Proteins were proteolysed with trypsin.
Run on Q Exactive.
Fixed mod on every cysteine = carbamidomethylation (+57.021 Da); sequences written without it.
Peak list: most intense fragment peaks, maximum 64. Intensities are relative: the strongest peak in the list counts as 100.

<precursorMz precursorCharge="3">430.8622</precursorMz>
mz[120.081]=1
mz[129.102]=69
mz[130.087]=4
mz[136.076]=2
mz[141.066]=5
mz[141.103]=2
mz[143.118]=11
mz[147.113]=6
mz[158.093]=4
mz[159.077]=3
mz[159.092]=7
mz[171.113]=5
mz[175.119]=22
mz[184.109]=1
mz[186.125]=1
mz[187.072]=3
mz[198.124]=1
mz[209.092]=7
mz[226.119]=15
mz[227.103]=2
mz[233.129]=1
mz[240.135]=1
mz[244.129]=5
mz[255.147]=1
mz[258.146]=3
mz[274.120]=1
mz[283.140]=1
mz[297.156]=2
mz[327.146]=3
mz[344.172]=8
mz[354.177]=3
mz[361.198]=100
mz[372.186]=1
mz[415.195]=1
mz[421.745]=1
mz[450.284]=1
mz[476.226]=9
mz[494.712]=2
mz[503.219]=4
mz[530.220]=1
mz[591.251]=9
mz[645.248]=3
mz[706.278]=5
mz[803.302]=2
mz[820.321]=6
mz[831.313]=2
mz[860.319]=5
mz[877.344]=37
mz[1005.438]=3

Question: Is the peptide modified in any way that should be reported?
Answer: Nope.

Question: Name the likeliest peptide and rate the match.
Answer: VADKGNDDDWR
Confidence: 0.99
Other possibilities: none found

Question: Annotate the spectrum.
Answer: 175.119 (y1), 361.198 (y2), 476.226 (y3), 591.251 (y4), 706.278 (y5), 820.321 (y6), 877.344 (y7), 1005.438 (y8), 503.219 (y8++), 171.113 (b2), 158.093 (y1-NH3), 344.172 (y2-NH3), 803.302 (y6-NH3), 860.319 (y7-NH3), 494.712 (y8-NH3++), 143.118 (a2), 258.146 (a3), 159.077 (AD-CO internal), 186.125 (KG internal), 187.072 (AD internal), 244.129 (DK internal), 372.186 (ADKG internal), 415.195 (DKGN internal), 159.092 (imm(W))

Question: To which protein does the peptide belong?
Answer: Glycine--tRNA ligase (glyQS, Q73RR5), residues 330 to 340.